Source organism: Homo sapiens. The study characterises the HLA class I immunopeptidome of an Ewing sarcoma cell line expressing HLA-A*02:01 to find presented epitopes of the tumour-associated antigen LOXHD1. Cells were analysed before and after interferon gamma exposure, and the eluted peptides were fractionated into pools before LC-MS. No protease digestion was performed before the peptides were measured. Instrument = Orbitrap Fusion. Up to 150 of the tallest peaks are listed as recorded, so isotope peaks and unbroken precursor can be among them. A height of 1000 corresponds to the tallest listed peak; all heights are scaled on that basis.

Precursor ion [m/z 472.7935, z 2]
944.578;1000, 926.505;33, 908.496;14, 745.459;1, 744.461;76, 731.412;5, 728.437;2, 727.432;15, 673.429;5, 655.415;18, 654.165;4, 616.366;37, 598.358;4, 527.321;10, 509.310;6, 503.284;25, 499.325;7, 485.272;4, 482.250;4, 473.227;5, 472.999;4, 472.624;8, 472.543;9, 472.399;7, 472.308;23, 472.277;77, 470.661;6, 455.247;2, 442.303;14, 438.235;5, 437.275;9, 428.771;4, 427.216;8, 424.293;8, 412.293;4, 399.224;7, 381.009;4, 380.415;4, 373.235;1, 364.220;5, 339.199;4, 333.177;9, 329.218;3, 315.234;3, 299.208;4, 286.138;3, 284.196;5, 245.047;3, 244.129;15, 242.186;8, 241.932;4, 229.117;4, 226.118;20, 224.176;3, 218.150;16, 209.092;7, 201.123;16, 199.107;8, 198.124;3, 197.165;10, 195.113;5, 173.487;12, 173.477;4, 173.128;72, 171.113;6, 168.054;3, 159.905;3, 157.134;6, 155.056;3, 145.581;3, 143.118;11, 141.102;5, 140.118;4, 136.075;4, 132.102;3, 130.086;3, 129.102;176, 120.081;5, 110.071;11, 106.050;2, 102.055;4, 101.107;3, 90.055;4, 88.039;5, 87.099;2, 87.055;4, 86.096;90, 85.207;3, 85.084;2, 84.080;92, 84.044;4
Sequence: SLKLGLDKA - 0.99
Modified residues: none | Molecular formula: C42H77N11O13 | Monoisotopic mass: 943.5702 Da | Precursor mass error: +2.3 ppm | Share of listed intensity explained: 70% | Backbone bonds with an ion: 7 of 8 | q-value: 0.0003 | Order taken from the database: S1-L2
Peak labels: 84.08 is immonium K-NH3 | 85.08 is immonium K-NH3 13C | 86.10 is immonium L/I | 87.10 is immonium L/I 13C | 88.04 is immonium D | 90.06 is y1 | 101.11 is immonium K | 173.13 is a2 | 201.12 is b2 | 218.15 is y2 | 284.20 is internal LGL | 286.14 is internal GLD | 299.21 is internal KLG | 329.22 is b3 | 333.18 is y3 | 364.22 is b7++ | 399.22 is internal LGLD | 412.29 is internal LKLG | 424.29 is b4-H2O | 442.30 is b4 | 485.27 is y5-H2O | 499.33 is b5 | 503.28 is y5 | 598.36 is y6-H2O | 616.37 is y6 | 727.43 is b7 | 728.44 is b7 13C | 744.46 is y7 | 745.46 is y7 13C | 944.58 is p